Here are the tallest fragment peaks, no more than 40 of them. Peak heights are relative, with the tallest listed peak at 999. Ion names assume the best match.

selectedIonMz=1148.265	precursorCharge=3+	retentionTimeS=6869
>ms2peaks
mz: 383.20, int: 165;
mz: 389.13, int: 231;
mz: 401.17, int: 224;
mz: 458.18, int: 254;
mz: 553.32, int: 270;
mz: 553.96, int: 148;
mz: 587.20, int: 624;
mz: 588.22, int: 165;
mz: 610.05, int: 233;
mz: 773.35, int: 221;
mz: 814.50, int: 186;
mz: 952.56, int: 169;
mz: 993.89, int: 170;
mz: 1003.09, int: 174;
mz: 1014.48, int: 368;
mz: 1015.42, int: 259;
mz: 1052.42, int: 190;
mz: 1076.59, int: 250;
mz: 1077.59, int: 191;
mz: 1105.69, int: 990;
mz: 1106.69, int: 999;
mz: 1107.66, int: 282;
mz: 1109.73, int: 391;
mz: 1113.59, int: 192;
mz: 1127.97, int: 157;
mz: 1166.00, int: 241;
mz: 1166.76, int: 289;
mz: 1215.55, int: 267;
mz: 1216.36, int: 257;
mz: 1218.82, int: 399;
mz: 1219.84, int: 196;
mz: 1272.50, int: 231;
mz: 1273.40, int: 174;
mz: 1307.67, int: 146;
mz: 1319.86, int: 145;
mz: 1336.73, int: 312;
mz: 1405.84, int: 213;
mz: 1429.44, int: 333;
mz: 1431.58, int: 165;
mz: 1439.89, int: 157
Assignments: 814.50: y7; 1105.69: y10; 553.32: y10 2+; 1218.82: y11; 610.05: y11 2+; 1052.42: y19 2+; 1166.00: y21 2+; 1215.55: y22 2+; 401.17: b4; 458.18: b5; 587.20: b6; 773.35: b7; 1014.48: b9; 1113.59: b10; 1439.89: b13; 383.20: b4-H2O; 588.22: b6 M+1; 1015.42: b9 M+1; 1219.84: y11 M+1
Match: [+27.9949]-GLSDGEWQLVLNVWGKVEADIPGHGQEVLIR
P(correct): 0.40
Not ruled out: something else, 0.60
Neutral mass: 3441.773 Da

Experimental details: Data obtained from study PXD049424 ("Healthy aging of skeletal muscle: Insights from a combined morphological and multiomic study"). Organism of origin: Homo sapiens. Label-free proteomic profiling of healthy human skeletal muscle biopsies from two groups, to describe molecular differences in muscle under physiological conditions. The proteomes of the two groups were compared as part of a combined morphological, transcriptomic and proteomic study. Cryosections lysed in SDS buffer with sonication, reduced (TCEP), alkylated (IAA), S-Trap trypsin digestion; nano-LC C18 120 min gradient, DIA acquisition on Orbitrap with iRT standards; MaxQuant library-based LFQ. Conditions of this sample: material: skeletal muscle biopsy; clinical group: healthy (no neuromuscular disorder); extract: whole tissue protein lysate, tryptic digest. The proteins were cleaved with trypsin. The mass spectrometer used was Orbitrap Fusion Lumos, with HCD as the fragmentation method. Fragment masses are of low resolution, good to about 0.5 m/z.